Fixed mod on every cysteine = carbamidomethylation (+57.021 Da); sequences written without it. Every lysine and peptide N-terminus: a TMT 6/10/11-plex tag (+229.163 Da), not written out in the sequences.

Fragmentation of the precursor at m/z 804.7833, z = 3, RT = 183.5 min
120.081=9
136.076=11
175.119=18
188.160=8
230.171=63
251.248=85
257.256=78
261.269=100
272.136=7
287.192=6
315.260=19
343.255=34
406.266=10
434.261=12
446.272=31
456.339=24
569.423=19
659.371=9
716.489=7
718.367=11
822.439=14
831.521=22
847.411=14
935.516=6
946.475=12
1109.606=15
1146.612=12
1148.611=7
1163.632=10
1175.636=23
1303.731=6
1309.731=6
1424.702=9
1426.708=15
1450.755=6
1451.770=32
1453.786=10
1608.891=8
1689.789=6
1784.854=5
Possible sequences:
1. LLLFDYDKVELANMNR [99%]
PTMs: only the fixed ones; Matched intensity: 36%; Bonds covered: 10 of 15; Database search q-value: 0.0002
Matched peaks:
120.08 → imm(F)
136.08 → imm(Y)
175.12 → y(1)
230.17 → whole tag
272.14 → y(2)-NH3
315.26 → a(1)
343.26 → b(1)
456.34 → b(2)
569.42 → b(3)
716.49 → b(4)
718.37 → y(6)
831.52 → b(5)
847.41 → y(7)
946.48 → y(8)
1109.61 → b(7)
1303.73 → y(9)

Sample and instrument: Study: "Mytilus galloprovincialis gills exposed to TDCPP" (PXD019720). The material is from Mytilus galloprovincialis. For digestion, trypsin was used. Spectrometer: LTQ Orbitrap Elite.